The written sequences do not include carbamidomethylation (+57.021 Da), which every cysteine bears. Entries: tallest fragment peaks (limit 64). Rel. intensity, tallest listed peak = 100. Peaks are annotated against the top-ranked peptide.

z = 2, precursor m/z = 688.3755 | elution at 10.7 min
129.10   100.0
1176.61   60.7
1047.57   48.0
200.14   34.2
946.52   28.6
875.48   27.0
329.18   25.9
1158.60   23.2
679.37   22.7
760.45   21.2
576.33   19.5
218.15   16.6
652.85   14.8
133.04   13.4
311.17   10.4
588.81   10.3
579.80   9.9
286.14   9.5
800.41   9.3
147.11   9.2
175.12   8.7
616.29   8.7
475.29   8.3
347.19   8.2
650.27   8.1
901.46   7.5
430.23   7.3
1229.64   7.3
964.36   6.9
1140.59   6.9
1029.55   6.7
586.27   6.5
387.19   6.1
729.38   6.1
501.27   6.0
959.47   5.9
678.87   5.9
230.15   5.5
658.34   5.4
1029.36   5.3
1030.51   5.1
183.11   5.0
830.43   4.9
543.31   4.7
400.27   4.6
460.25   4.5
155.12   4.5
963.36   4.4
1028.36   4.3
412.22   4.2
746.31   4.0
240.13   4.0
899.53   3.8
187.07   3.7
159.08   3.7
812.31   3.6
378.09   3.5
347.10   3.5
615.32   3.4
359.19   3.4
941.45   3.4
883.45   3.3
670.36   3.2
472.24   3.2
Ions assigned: {"147.11": "y1", "218.15": "y2", "347.19": "y3", "475.29": "y4", "576.33": "y5", "760.45": "y7", "875.48": "y8", "946.52": "y9", "1047.57": "y10", "1176.61": "y11", "588.81": "y11²⁺", "652.85": "y12²⁺", "200.14": "b2", "329.18": "b3", "430.23": "b4", "501.27": "b5", "616.29": "b6", "800.41": "b8", "901.46": "b9", "1029.55": "b10", "1158.60": "b11", "579.80": "b11²⁺", "1229.64": "b12", "615.32": "b12²⁺", "129.10": "y1-H2O", "183.11": "b2-NH3", "311.17": "b3-H2O", "412.22": "b4-H2O", "883.45": "b9-H2O", "1140.59": "b11-H2O", "679.37": "prec-H2O²⁺", "159.08": "internal-AD-CO", "187.07": "internal-AD", "230.15": "internal-TK", "359.19": "internal-KET"}
Proposed sequence: AKETADAITKEAK (0.99)
Precursor error: +0.7 ppm
Matched intensity: 79%
Taxon: Homo sapiens
Order not shown by the fragments: A7-I8

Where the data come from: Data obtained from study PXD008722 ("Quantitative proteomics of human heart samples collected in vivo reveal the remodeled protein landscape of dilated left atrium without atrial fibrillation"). Sample source (organism): Homo sapiens. Sample conditions: material: right atrium biopsy; clinical group: mitral valve regurgitation; fraction: 1. The proteins underwent trypsin digestion. The mass spectrometer used was Q Exactive, with HCD as the fragmentation method.